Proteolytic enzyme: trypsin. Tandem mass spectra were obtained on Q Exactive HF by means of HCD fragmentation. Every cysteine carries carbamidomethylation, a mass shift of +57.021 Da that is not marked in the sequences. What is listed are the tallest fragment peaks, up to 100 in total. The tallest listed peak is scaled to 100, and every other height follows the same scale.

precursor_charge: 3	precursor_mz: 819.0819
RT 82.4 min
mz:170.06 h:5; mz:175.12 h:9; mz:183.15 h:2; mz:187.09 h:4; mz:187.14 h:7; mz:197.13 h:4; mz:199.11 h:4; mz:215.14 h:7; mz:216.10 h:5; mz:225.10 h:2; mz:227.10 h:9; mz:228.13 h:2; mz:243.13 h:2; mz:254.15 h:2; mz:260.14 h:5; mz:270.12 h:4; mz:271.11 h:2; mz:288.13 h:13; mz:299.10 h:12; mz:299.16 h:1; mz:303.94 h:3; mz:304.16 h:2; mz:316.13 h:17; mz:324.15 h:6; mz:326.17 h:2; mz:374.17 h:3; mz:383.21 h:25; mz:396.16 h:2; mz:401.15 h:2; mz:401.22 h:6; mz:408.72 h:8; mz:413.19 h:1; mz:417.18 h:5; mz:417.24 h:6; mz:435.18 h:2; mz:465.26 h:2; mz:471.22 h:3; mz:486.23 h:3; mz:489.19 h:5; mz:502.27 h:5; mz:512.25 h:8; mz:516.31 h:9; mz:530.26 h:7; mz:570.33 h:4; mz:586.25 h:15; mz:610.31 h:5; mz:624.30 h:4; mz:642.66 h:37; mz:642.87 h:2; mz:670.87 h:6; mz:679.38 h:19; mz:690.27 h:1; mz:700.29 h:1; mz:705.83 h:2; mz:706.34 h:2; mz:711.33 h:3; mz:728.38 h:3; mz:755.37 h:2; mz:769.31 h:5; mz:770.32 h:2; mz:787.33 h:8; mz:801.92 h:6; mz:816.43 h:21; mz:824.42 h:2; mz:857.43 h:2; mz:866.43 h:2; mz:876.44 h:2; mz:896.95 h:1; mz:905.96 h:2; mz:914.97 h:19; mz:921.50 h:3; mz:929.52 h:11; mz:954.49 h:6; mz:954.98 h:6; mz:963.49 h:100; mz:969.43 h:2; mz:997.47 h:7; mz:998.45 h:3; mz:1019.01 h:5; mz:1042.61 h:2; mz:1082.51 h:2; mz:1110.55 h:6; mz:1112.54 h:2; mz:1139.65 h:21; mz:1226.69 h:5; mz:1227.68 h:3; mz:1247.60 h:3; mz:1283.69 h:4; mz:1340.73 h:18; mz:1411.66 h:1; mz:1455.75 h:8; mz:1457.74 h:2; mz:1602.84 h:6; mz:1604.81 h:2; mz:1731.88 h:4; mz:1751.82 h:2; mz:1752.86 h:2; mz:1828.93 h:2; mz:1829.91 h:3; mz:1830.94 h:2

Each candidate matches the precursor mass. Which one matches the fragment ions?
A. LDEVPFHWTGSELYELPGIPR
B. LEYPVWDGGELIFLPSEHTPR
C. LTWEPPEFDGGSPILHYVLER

C, that is, LTWEPPEFDGGSPILHYVLER. Matched b and y ions: 1 for A, 2 for B and 27 for C.

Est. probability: 0.99
Annotation: 175.12 y1, 304.16 y2, 417.24 y3, 516.31 y4, 679.38 y5, 816.43 y6, 408.72 y6++, 929.52 y7, 465.26 y7++, 1042.61 y8, 1139.65 y9, 570.33 y9++, 1226.69 y10, 1340.73 y12, 670.87 y12++, 1455.75 y13, 728.38 y13++, 1602.84 y14, 801.92 y14++, 1731.88 y15, 866.43 y15++, 1828.93 y16, 914.97 y16++, 963.49 y17++, 215.14 b2, 401.22 b3, 530.26 b4, 857.43 y15-H2O++, 905.96 y16-H2O++, 954.49 y17-H2O++, 954.98 y17-NH3++, 1019.01 y18-H2O++, 1112.54 y19-NH3++, 197.13 b2-H2O, 383.21 b3-H2O, 512.25 b4-H2O, 187.14 a2, 502.27 a4, 199.11 EP-CO internal, 227.10 EP internal, 243.13 LE internal, 260.14 TW-CO internal, 270.12 TW-H2O internal, 288.13 TW internal, 316.13 WE internal, 324.15 EPP internal, 374.17 PEF internal, 417.18 TWE internal, 471.22 PPEF internal, 489.19 PEFD internal, 586.25 PPEFD internal